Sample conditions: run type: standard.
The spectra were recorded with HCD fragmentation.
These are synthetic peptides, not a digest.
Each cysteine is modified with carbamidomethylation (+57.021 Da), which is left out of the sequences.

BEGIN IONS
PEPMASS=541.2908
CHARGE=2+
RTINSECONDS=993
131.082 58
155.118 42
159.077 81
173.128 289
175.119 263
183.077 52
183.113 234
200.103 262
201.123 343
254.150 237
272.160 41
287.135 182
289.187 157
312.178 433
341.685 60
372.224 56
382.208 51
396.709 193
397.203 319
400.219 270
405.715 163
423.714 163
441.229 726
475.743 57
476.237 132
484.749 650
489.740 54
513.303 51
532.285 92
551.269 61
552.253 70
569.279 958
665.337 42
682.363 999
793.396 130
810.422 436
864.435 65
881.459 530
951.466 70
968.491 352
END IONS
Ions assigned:
m/z 131.082: int SA-CO
m/z 159.077: int SA
m/z 173.128: a2+
m/z 175.119: y1+
m/z 183.113: b2-H2O+
m/z 200.103: int AQ
m/z 201.123: b2+
m/z 254.150: b3-H2O+
m/z 272.160: b3+
m/z 287.135: int SAQ
m/z 312.178: y2+
m/z 341.685: y5++
m/z 372.224: a4+
m/z 382.208: b4-H2O+
m/z 396.709: y6-H2O++
m/z 397.203: y6-NH3++
m/z 400.219: b4+
m/z 405.715: y6++
m/z 475.743: y8-H2O++
m/z 476.237: y8-NH3++
m/z 484.749: y8++
m/z 513.303: b5+
m/z 532.285: precursor-H2O++
m/z 551.269: y4-H2O+
m/z 552.253: y4-NH3+
m/z 569.279: y4+
m/z 665.337: y5-NH3+
m/z 682.363: y5+
m/z 793.396: y6-NH3+
m/z 810.422: y6+
m/z 864.435: y7-NH3+
m/z 881.459: y7+
m/z 951.466: y8-NH3+
m/z 968.491: y8+
ID: LSAQIQEHR
Probability: 0.99
PTMs: none | Theoretical neutral mass: 1080.5676 Da | Precursor error: -0.5 ppm | Matched intensity: 87%